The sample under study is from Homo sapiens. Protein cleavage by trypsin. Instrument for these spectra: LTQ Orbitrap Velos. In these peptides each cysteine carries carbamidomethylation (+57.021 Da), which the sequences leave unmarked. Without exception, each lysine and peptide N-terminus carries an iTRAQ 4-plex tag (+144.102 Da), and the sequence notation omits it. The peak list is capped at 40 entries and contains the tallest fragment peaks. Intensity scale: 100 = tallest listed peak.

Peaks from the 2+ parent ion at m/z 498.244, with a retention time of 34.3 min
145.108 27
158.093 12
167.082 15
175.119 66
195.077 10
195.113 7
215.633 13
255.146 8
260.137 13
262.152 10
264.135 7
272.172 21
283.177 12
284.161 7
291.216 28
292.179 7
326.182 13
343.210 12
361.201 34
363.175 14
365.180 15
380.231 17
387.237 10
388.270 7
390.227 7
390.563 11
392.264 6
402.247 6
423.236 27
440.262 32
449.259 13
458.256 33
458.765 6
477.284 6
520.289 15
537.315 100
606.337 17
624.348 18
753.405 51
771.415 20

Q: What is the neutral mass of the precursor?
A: 994.473 Da; that is (m/z − 1.00728) times 2.

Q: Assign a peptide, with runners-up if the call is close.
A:
  FS[Phospho]PPPAR (0.99)

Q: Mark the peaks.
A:
* 158.093 = y1-NH3
* 175.119 = y1
* 195.113 = int. PP
* 292.179 = b1
* 326.182 = y3-NH3
* 343.210 = y3
* 361.201 = b2-H3PO4
* 423.236 = y4-NH3
* 440.262 = y4
* 449.259 = p-H3PO4(2+)
* 458.256 = b3-H3PO4
* 520.289 = y5-NH3
* 537.315 = y5
* 606.337 = y6-H3PO4

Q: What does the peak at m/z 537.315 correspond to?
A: m/z 537.315, ion y5, the last 5 residues (PPPAR), charge 1+.

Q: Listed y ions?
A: y1, y3, y4 and y5.